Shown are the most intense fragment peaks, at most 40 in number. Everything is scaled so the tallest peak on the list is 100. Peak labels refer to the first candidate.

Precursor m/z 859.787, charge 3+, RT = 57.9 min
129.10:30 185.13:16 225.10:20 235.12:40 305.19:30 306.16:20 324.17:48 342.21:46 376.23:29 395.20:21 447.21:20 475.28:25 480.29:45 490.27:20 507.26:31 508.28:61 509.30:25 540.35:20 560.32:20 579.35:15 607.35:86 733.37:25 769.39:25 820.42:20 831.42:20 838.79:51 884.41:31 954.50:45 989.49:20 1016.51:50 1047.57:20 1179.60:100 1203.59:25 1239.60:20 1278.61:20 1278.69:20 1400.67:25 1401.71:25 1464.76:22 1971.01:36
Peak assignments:
| m/z | ion |
|---|---|
| 305.19 | y3 +SAK |
| 475.28 | y5 +GI |
| 769.39 | y7 +M(ox)F |
| 884.41 | y8 +D |
| 1464.76 | y13 |
| 1971.01 | y18 |
| 185.13 | b2 +LA |
| 508.28 | b5 +VSH |
| 607.35 | b6 +V |
| 820.42 | y8-CH4SO |
| 490.27 | b5-H2O |
| 480.29 | a5 |
| 395.20 | int. AVSH |
Top candidate: LAVSHVPHSGKPQELLDM(ox)FGISAK
Posterior probability: 90%
Formula: C115H185N31O34S | Monoisotopic mass: 2576.3421 Da | Intensity explained: 35% | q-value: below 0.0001 | Neutral mass: 2576.339 Da

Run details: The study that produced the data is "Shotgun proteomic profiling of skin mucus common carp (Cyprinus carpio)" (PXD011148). In terms of species, the sample is from Cyprinus carpio. Conditions of this sample: material: skin mucus; treatment: Ichthyophthirius multifiliis exposure by cohabitation; time: 9 days post-exposure; group: exposed 9 days. Enzyme used for proteolysis: trypsin. MS instrument: TripleTOF 5600.